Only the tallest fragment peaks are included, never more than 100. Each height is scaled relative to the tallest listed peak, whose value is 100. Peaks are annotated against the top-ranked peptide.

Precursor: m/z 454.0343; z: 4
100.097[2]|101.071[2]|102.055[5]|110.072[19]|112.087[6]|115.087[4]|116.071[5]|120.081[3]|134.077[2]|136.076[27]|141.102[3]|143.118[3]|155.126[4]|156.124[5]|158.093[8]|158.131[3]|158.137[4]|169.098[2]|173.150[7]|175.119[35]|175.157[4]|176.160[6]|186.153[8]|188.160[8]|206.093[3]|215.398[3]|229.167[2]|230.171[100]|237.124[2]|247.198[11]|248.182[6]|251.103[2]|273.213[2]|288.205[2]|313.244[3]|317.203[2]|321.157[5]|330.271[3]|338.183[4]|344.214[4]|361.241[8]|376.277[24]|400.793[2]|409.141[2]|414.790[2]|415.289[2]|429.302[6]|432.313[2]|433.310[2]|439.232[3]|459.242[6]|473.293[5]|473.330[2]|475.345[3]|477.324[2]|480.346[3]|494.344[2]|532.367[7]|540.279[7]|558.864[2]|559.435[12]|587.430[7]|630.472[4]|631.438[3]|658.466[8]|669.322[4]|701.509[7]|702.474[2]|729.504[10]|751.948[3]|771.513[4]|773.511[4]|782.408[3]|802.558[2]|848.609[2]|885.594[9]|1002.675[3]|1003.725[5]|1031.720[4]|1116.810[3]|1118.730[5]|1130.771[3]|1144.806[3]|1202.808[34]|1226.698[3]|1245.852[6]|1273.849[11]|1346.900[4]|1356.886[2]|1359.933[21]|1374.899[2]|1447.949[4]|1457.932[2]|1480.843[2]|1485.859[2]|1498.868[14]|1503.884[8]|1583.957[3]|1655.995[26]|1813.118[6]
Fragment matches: 102.055 is immonium E | 112.087 is immonium R-NH3 | 136.076 is immonium Y | 158.093 is y1-NH3 | 175.119 is y1 | 230.171 is whole tag | 321.157 is y2-NH3 | 338.183 is y2 | 439.232 is y3 | 540.279 is y4 | 559.435 is a1 | 587.430 is b1 | 669.322 is y5 | 782.408 is y6 | 1003.725 is a3 | 1031.720 is b3 | 1116.810 is a4 | 1144.806 is b4 | 1226.698 is y8 | 1245.852 is a5 | 1273.849 is b5 | 1346.900 is a6 | 1356.886 is b6-H2O | 1374.899 is b6 | 1457.932 is b7-H2O | 1813.118 is p
Call: [TMT6plex]-K[TMT6plex]SK[TMT6plex]LETTYR
Assignment confidence: very high
Theoretical neutral mass: 1812.1078 Da
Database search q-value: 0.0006
Taxon: Homo sapiens

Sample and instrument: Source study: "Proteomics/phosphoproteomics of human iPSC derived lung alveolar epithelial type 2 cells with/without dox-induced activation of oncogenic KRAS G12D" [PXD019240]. Organism: Homo sapiens. Sample conditions: strain: iPSC line with NKX2-1 GFP and SFTPC tdTomato reporters; material: iPSC-derived alveolar epithelial type 2 cells; genotype: doxycycline-inducible KRAS G12D in AAVS1; extract: whole proteome; tmt mix: doxycycline vs vehicle. Cleaved with trypsin. Which instrument? Q Exactive HF-X. These are deconvoluted peaks, so an ion of higher charge, the precursor included, can appear at its 1+ m/z.